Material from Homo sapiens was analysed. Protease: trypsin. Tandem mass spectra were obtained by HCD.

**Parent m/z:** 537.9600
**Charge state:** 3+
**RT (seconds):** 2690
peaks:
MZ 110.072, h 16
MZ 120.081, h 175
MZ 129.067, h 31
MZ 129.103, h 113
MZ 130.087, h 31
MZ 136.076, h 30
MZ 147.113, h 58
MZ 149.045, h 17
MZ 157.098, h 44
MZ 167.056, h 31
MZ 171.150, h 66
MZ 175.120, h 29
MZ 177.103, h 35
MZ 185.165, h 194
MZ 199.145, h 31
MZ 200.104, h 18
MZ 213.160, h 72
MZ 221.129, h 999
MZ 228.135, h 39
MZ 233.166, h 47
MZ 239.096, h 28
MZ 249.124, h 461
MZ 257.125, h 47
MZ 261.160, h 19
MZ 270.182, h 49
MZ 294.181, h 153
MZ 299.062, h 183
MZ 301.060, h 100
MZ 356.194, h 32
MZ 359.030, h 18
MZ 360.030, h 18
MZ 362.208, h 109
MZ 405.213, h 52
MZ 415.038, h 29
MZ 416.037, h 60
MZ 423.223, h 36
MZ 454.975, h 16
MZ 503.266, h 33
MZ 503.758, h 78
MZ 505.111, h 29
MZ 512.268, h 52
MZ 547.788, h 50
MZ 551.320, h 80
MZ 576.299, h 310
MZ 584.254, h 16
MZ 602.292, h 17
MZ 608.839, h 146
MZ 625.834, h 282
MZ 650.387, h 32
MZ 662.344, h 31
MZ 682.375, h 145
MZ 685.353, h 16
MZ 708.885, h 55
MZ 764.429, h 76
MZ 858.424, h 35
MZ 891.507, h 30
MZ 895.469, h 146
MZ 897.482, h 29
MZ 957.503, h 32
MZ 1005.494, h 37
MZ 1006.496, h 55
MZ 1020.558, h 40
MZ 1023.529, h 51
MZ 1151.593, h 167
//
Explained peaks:
m/z 147.113: y_1 +K
m/z 294.181: y_2 +F
m/z 423.223: y_3 +E
m/z 551.320: y_4 +K
m/z 650.387: y_5 +V
m/z 764.429: y_6 +N
m/z 895.469: y_7 +M
m/z 1023.529: y_8 +Q
m/z 512.268: y_8^2
m/z 547.788: y_9^2 +A
m/z 1151.593: y_10 +G
m/z 576.299: y_10^2
m/z 625.834: y_11^2 +V
m/z 682.375: y_12^2 +I
m/z 249.124: b_2 +TF
m/z 362.208: b_3 +I
m/z 129.103: y_1-H2O
m/z 130.087: y_1-NH3
m/z 405.213: y_3-H2O
m/z 1006.496: y_8-NH3
m/z 503.266: y_8-H2O^2
m/z 503.758: y_8-NH3^2
m/z 221.129: a_2
m/z 129.067: int GA
m/z 157.098: int VG
m/z 185.165: int IV-CO
m/z 200.104: int AQ
m/z 213.160: int IV
m/z 228.135: int VGA
m/z 233.166: int FI-CO
m/z 257.125: int GAQ
m/z 261.160: int FI
m/z 270.182: int IVG
m/z 356.194: int VGAQ
m/z 120.081: Imm-F
Peptide: TFIVGAQMNVKEFK - high, 99%
PTMs: none; Molecular formula: C74H118N18O20S; Monoisotopic mass: 1610.8490 Da; Precursor mass error: +5.7 ppm; Protein match: Large proline-rich protein BAG6 (BAG6, P46379); Location: 30-43; Neutral mass: 1610.858 Da